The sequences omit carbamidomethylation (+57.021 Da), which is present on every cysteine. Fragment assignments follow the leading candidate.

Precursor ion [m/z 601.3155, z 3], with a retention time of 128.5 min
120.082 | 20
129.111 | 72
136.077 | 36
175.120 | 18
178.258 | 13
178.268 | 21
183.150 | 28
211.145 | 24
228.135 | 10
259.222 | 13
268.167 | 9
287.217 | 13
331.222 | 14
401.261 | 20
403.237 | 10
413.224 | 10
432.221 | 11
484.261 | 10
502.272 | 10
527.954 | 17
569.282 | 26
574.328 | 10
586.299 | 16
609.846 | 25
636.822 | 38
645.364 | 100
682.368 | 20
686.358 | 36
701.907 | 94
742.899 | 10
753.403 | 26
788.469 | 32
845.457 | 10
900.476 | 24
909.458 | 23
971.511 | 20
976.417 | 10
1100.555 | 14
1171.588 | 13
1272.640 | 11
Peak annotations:
y1 +R: 175.120
y3 +QE: 432.221
y4 +H: 569.282
y5 +L: 682.368
y6 +A: 753.403
y7 +F: 900.476
y8 +A: 971.511
y9 +E: 1100.555
y10 +A: 1171.588
y10++: 586.299
y11 +T: 1272.640
y11++: 636.822
y12++ +V: 686.358
y13++ +L: 742.899
y14+++ +P: 527.954
b4-H2O: 413.224
int GPL: 268.167
int AFAL: 403.237
imm. F: 120.082
imm. Y: 136.077
Possible sequences:
1. YGPLVTAEAFALHQER | 99%
Mods: none
Molecular formula: C82H124N22O24
Calculated monoisotopic mass: 1800.9159 Da
Mass error: +4.9 ppm
Bonds covered: 13 of 15
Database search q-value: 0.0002
Protein: Indoleacetamide hydrolase (RHE_PE00322, Q2K0W3)
Organism: Rhizobium etli
Measured neutral mass: 1800.925 Da

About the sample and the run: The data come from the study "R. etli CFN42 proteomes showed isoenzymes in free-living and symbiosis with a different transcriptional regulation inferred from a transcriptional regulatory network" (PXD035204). Species: Rhizobium etli CFN 42. The peptides result from digestion with trypsin. Acquisition details: instrument LTQ, fragmentation HCD.